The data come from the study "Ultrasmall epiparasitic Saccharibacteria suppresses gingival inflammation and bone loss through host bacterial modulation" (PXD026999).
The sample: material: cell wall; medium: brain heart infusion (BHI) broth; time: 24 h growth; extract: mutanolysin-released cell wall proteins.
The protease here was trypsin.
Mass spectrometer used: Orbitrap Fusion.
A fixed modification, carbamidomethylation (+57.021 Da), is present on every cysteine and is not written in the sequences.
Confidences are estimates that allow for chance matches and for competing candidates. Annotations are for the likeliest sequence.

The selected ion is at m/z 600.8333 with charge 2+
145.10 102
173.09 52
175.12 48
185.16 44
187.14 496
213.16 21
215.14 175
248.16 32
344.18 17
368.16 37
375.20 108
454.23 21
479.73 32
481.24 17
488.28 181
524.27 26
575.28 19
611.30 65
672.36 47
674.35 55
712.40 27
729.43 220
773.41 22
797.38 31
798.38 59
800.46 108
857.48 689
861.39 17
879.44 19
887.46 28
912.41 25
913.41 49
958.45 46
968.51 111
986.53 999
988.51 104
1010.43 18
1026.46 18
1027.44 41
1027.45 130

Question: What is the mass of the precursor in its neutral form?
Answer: It comes to 1199.652 Da, via (m/z − 1.00728) × 2.

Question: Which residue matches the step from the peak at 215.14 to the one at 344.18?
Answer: The spacing comes out at 129.04. That corresponds to glutamate (E), residue mass 129.04.

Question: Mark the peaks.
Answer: y1 +R (175.12), y3 +AE (375.20), y4 +I (488.28), y6 +QI (729.43), y7 +A (800.46), y8 +G (857.48), y9 +E (986.53), b2 +TL (215.14), b3 +E (344.18), y6-NH3 (712.40), y9-H2O (968.51), b5-H2O (454.23), a2 (187.14)

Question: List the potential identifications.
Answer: TLEGAQIIAER
ID confidence: confident
Also possible: n/a

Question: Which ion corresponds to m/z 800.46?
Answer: Ion: y7. m/z: 800.46. Corresponds to the last 7 residues (AQIIAER), charge 1+.

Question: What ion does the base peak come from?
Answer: The ion y9 accounts for m/z 986.53: the last 9 residues (EGAQIIAER), charge 1+.

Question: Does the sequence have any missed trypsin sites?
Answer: None.